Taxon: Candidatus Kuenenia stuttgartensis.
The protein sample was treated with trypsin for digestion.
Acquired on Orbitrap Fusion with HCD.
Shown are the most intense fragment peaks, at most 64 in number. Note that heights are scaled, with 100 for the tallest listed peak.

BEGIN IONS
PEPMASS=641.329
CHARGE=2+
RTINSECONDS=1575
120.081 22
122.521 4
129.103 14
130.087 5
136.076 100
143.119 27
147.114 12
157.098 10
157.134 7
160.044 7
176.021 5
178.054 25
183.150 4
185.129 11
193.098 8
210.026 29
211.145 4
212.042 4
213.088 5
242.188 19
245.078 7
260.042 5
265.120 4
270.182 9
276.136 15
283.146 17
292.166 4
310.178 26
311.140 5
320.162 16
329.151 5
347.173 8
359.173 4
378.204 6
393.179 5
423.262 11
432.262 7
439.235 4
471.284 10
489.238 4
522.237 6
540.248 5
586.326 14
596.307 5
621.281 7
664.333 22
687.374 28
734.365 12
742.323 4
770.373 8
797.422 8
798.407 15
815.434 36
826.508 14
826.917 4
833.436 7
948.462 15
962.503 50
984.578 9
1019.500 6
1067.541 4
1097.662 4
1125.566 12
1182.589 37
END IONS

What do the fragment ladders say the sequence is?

A precursor at m/z 641.329 with charge 2+ means a neutral mass of 1280.643 Da.

y series, C-terminal residue first, counted from water plus a proton (19.018):
y1 147.114: +128.096 = K
y2 310.178: +163.064 = Y
y3 423.262: +113.084 = L/I
y4 586.326: +163.064 = Y
y5 687.374: +101.048 = T
y6 815.434: +128.060 = Q
y7 962.503: +147.069 = F
y8 1125.566: +163.063 = Y
y9 1182.589: +57.023 = G
From the final y ion to the full peptide (MH+): 99.06 = V

The b ions, taken from the N-terminus, build up from a proton (1.007):
b? 157.098: +156.091 = a mass that would fit R, or G + V
b? 320.162: +163.064 = Y

The matched peptide reads VGYFQTYIYK and has a calculated mass of 1280.644 Da. Telling L from I takes more than these masses.

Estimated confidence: confident
Ions assigned: {"120.081": "immonium F", "129.103": "a2", "130.087": "y1-NH3", "136.076": "immonium Y", "147.114": "y1", "157.098": "b2", "265.120": "int TY", "276.136": "int FQ", "283.146": "int YF-CO", "292.166": "a3", "310.178": "y2", "311.140": "int YF", "320.162": "b3", "378.204": "int TYI", "393.179": "int QTY", "423.262": "y3", "540.248": "int YFQT", "586.326": "y4", "687.374": "y5", "797.422": "y6-H2O", "798.407": "y6-NH3", "815.434": "y6", "962.503": "y7", "1125.566": "y8", "1182.589": "y9"}